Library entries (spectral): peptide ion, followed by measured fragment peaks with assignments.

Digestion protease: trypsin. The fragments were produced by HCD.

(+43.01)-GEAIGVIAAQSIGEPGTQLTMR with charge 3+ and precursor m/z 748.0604
#1 101.035;21 (b1)
#2 101.071;5 (imm(Q))
#3 102.055;13 (imm(E))
#4 120.081;4
#5 136.076;6
#6 157.133;3 (int(AI-CO))
#7 159.092;25
#8 165.055;3
#9 173.128;3
#10 175.119;6 (y1)
#11 182.081;7
#12 185.129;5 (int(AI))
#13 187.071;14 (int(GE))
#14 200.103;5 (int(AQ))
#15 202.082;3 (a2)
#16 215.139;4 (int(LT))
#17 227.276;6
#18 230.077;57 (b2)
#19 243.134;5
#20 269.125;4 (int(AQS-H2O))
#21 270.181;9 (int(IGV))
#22 271.140;4 (int(AAQ))
#23 273.120;9 (a3)
#24 283.104;3 (b3-H2O)
#25 287.135;3 (int(AQS))
#26 299.172;4
#27 301.114;96 (b3)
#28 306.159;3 (y2)
#29 339.202;3
#30 340.162;4
#31 341.218;8 (int(AIGV))
#32 351.134;4
#33 358.173;3 (int(AAQS))
#34 384.224;3 (int(IAAQ))
#35 386.203;4 (a4)
#36 395.230;3
#37 396.189;3 (b4-H2O)
#38 407.206;8 (y3)
#39 412.256;8
#40 414.198;23 (b4)
#41 443.233;5 (y8-H2O(2+))
#42 452.240;27 (y8(2+))
#43 471.220;32 (b5)
#44 520.290;6 (y4)
#45 540.312;3
#46 570.288;15 (b6)
#47 627.345;3
#48 648.348;4 (y5)
#49 683.375;6 (b7)
#50 754.412;4 (b8)
#51 806.420;11 (y7)
#52 885.462;3 (y8-H2O)
#53 886.449;5 (y8-NH3)
#54 903.472;100 (y8)
#55 1032.516;10 (y9)
#56 1071.522;4 (y10-H2O)
#57 1089.536;64 (y10)
#58 1128.556;3
#59 1202.620;12 (y11)
#60 1289.652;18 (y12)
#61 1400.678;3 (y13-NH3)
#62 1417.706;8 (y13)
#63 1488.757;6 (y14)
#64 1559.785;3 (y15)
P(correct): 90%

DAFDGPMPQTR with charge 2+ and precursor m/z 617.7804
#1 110.072;9
#2 111.004;5
#3 113.521;5
#4 120.081;73 (imm(F))
#5 131.045;10
#6 132.527;6
#7 135.461;6
#8 136.076;68
#9 142.932;6
#10 158.092;6 (y1-NH3)
#11 159.040;24
#12 159.077;34 (a2)
#13 175.119;48 (y1)
#14 187.072;19 (b2)
#15 193.097;11
#16 202.083;12
#17 225.555;5
#18 227.270;38
#19 227.286;17
#20 230.077;68
#21 244.094;8
#22 263.102;5
#23 265.119;12
#24 269.088;16
#25 287.099;91
#26 295.152;7
#27 304.130;10
#28 312.178;10
#29 322.140;7
#30 375.168;9
#31 392.730;8
#32 393.176;11
#33 399.210;35
#34 450.159;8
#35 484.253;8 (y4-NH3)
#36 501.279;42 (y4)
#37 512.294;38
#38 513.463;6
#39 533.198;10
#40 596.303;7
#41 604.239;7
#42 605.245;8
#43 611.361;34
#44 612.366;36
#45 632.319;6 (y5)
#46 675.929;6
#47 682.401;47
#48 683.402;58
#49 729.372;26 (y6)
#50 766.437;10
#51 783.447;60
#52 784.452;100
#53 786.391;58 (y7)
#54 901.419;34 (y8)
#55 946.510;9
#56 947.515;22
#57 1004.538;32
#58 1075.575;11
P(correct): 99%

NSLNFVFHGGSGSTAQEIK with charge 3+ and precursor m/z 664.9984
#1 101.071;8 (imm(Q))
#2 102.055;7 (imm(E))
#3 110.071;52 (imm(H))
#4 115.050;14 (int(GG))
#5 120.081;22 (imm(F))
#6 129.066;17
#7 129.102;20 (y1-H2O)
#8 130.086;19 (y1-NH3)
#9 147.113;35 (y1)
#10 156.077;11
#11 157.061;31
#12 173.129;35 (int(SL-CO))
#13 174.087;80 (a2)
#14 183.113;7 (int(SL-H2O))
#15 184.072;17 (b2-H2O)
#16 201.124;9 (int(SL))
#17 202.082;64 (b2)
#18 211.108;8
#19 219.149;7 (int(FV-CO))
#20 227.280;8
#21 228.135;18 (int(LN))
#22 234.124;21 (int(NF-CO))
#23 247.145;6 (int(FV))
#24 257.140;9 (int(FH-CO))
#25 258.109;10 (int(QE))
#26 260.197;30 (y2)
#27 262.119;26 (int(NF))
#28 269.161;8
#29 270.145;11
#30 279.146;9
#31 280.129;8
#32 285.135;21 (int(FH))
#33 297.156;23 (b3-H2O)
#34 298.140;10 (b3-NH3)
#35 315.166;28 (b3)
#36 361.187;27 (int(NFV))
#37 371.229;12 (y3-H2O)
#38 375.203;15 (int(LNF))
#39 389.240;11 (y3)
#40 500.272;7 (y4-NH3)
#41 517.298;9 (y4)
#42 586.289;70 (y12(2+))
#43 588.337;14 (y5)
#44 642.304;14
#45 645.315;8
#46 659.823;31 (y13(2+))
#47 689.383;9 (y6)
#48 709.357;19 (y14(2+))
#49 782.892;26 (y15(2+))
#50 783.405;10
#51 831.401;12 (y16-NH3(2+))
#52 833.437;11 (y8)
#53 839.913;34 (y16(2+))
#54 896.455;12 (y17(2+))
#55 912.377;8
#56 920.467;9 (y9)
#57 939.973;7 (y18(2+))
#58 944.966;12
#59 977.491;25 (y10)
#60 1016.503;7 (b9)
#61 1034.511;100 (y11)
#62 1171.571;41 (y12)
#63 1318.639;31 (y13)
#64 1419.628;7
P(correct): 99%

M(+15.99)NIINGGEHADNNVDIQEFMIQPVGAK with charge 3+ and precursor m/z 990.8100
#1 101.071;14 (imm(Q))
#2 110.071;26 (imm(H))
#3 120.081;34 (imm(F))
#4 129.102;11 (y1-H2O)
#5 130.086;7 (y1-NH3)
#6 136.076;12
#7 141.102;5
#8 147.113;11 (y1)
#9 169.134;6
#10 171.149;7
#11 175.119;9
#12 198.088;9 (b2-CH4SO)
#13 200.139;7 (y2-H2O)
#14 201.124;13 (y2-NH3)
#15 217.064;18
#16 218.150;6 (y2)
#17 227.275;9
#18 229.118;7 (int(DI))
#19 242.150;10 (int(IQ))
#20 245.059;9 (b2-NH3)
#21 254.150;6 (int(PVG))
#22 258.109;15 (int(QE))
#23 262.086;72 (b2)
#24 275.172;25 (y3)
#25 283.140;6
#26 311.172;13 (b3-CH4SO)
#27 325.188;14 (int(QPV))
#28 347.175;15 (a3)
#29 374.241;6 (y4)
#30 375.170;83 (b3)
#31 405.177;6 (int(QEF))
#32 471.293;100 (y5)
#33 488.254;11 (b4)
#34 581.341;15
#35 582.325;25 (y6-NH3)
#36 599.352;17 (y6)
#37 615.323;6 (y11-H2O(2+))
#38 681.261;6
#39 690.288;6 (b13-NH3(2+))
#40 698.800;9 (b13(2+))
#41 712.436;23 (y7)
#42 795.298;6
#43 797.334;14 (b15-NH3(2+))
#44 805.847;18 (b15(2+))
#45 843.476;25 (y8)
#46 869.521;6
#47 909.343;6
#48 982.435;5 (b9)
#49 1009.401;13
#50 1022.429;9
#51 1106.416;7
#52 1119.591;29 (y10)
#53 1121.501;7
#54 1123.440;18
#55 1219.501;6
#56 1230.624;10 (y11-NH3)
#57 1236.526;23
#58 1247.649;22 (y11)
#59 1298.629;7 (y24(2+))
#60 1349.614;8
#61 1360.737;7 (y12)
#62 1396.587;6 (b13)
#63 1475.764;16 (y13)
#64 1610.691;7 (b15)
P(correct): 99%

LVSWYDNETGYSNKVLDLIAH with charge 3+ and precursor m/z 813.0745
#1 101.071;6
#2 102.055;13 (imm(E))
#3 110.071;43 (imm(H))
#4 115.050;6
#5 120.081;29
#6 129.102;23
#7 130.065;16
#8 132.081;8
#9 136.076;33 (imm(Y))
#10 147.113;12
#11 156.077;92 (y1)
#12 157.134;20 (int(IA-CO))
#13 159.092;31 (imm(W))
#14 173.128;6
#15 175.119;14
#16 185.129;25 (int(IA))
#17 185.165;100 (a2)
#18 187.087;9
#19 187.108;6 (int(VS))
#20 199.181;8
#21 200.140;6
#22 201.123;7 (int(LD-CO))
#23 209.104;7 (y2-H2O)
#24 213.160;43 (b2)
#25 215.139;10
#26 216.098;9 (int(NE-CO))
#27 227.102;8
#28 227.114;54 (y2)
#29 227.272;8
#30 229.119;7 (int(LD))
#31 233.165;11
#32 244.093;7 (int(NE))
#33 244.166;8
#34 246.123;28 (int(SW-CO))
#35 274.119;31 (int(SW))
#36 282.181;6 (b3-H2O)
#37 298.213;8 (int(LIA))
#38 300.192;11 (b3)
#39 340.200;8 (y3)
#40 453.282;8 (y4)
#41 585.373;16
#42 672.405;21
#43 681.394;10 (y6)
#44 780.459;6 (y7)
#45 819.474;55
#46 837.429;6 (y15(2+))
#47 894.943;9 (y16(2+))
#48 918.547;18
#49 959.507;7
#50 960.505;9
#51 964.559;14
#52 976.474;14 (y17(2+))
#53 976.957;10
#54 1005.589;7
#55 1032.586;14
#56 1034.575;7
#57 1070.096;6
#58 1070.586;10
#59 1109.635;8 (y10)
#60 1127.125;10
#61 1133.633;14
#62 1190.652;15
#63 1329.719;8 (y12)
#64 1430.769;8 (y13)
P(correct): 99%